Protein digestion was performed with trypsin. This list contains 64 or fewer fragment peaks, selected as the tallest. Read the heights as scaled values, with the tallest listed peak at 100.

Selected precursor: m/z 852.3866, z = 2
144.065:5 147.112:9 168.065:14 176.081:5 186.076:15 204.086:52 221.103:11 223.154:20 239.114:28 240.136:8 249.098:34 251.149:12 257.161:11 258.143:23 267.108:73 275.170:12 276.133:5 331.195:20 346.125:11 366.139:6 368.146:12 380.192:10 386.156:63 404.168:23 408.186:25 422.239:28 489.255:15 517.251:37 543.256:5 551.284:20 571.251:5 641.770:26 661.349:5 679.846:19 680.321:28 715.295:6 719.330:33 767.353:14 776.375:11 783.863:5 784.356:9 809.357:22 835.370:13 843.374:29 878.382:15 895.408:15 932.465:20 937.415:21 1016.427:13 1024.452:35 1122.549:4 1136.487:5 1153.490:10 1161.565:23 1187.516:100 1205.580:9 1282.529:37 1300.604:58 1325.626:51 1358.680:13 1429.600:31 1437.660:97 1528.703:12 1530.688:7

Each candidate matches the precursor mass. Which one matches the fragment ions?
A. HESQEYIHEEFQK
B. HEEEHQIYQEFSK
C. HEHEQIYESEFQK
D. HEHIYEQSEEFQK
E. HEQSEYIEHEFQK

The answer is D. Matched b and y ion counts: 15 for A, 5 for B, 17 for C, 23 for D and 14 for E.

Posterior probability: 99%
Fragment matches: y1 = 147.112; int HI-CO = 223.154; a2 = 239.114; b2-H2O = 249.098; int HI = 251.149; y2-H2O = 257.161; y2-NH3 = 258.143; b2 = 267.108; y2 = 275.170; int FQ = 276.133; int SEE = 346.125; int EHI = 380.192; b3-H2O = 386.156; b3 = 404.168; y3 = 422.239; a4 = 489.255; b4 = 517.251; int EHIY = 543.256; y4 = 551.284; b10²⁺ = 641.770; b5 = 680.321; b11²⁺ = 715.295; y11²⁺ = 719.330; y6 = 767.353; y12²⁺ = 783.863; b6 = 809.357; precursor-H2O²⁺ = 843.374; y7-NH3 = 878.382; y7 = 895.408; b7 = 937.415; b8 = 1024.452; b9 = 1153.490; y9 = 1187.516; b10 = 1282.529; y10 = 1300.604; b11 = 1429.600; y11 = 1437.660
Probably co-isolated: ADGNSVTQGVDTTQPSK [z=2] - y3 = 331.195; y6 = 661.349; y7 = 776.375; y9 = 932.465; y11 = 1161.565